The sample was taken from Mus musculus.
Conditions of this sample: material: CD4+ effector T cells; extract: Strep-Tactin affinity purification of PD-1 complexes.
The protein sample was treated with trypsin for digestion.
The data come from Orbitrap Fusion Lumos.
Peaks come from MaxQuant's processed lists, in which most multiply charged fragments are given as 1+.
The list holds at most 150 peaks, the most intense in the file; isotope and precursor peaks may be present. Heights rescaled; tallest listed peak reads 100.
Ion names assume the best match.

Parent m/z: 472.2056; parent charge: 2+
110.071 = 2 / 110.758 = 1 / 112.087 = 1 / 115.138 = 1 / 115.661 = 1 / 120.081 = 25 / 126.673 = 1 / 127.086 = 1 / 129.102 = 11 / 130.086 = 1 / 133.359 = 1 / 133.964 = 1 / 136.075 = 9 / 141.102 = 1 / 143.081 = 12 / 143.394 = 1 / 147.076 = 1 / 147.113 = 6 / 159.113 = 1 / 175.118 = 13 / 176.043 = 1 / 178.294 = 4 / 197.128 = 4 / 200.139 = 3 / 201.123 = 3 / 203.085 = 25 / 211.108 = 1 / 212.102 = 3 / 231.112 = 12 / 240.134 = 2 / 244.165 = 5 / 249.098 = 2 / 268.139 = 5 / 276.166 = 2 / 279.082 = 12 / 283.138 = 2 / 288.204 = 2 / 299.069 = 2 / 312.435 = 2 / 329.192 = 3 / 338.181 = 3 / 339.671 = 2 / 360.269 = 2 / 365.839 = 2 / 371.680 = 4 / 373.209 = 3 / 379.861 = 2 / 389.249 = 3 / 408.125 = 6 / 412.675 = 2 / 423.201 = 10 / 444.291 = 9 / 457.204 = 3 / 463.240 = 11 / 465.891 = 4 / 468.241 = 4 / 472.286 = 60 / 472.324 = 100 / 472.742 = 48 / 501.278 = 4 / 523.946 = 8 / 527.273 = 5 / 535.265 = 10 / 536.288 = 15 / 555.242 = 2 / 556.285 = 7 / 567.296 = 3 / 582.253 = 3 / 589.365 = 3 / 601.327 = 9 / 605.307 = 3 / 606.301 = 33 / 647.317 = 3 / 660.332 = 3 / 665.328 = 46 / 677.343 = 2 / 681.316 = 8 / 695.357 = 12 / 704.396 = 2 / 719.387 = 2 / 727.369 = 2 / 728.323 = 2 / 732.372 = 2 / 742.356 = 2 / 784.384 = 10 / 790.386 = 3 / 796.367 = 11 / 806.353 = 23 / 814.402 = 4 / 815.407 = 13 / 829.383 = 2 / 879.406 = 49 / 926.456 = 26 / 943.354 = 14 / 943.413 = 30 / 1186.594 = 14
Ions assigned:
ion	m/z
y4-CH4SO	472.286
y5	665.328
y4	536.288
y1	175.118
b2	279.082
y6	796.367
y3	423.201
y5-CH4SO	601.327
b3	408.125
y5-H2O	647.317
y6-CH4SO	732.372
y2	276.166
Imm-R-NH3	112.087
Proposed sequence: M(ox)MEIM(ox)TR
Confidence in the match: 0.98
Alternative assignments: none close
Formula: C36H66N10O13S3; Error: -0.7 ppm; Explained intensity: 22%; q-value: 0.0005; Precursor neutral mass: 942.397 Da; Stretches of unproven order: none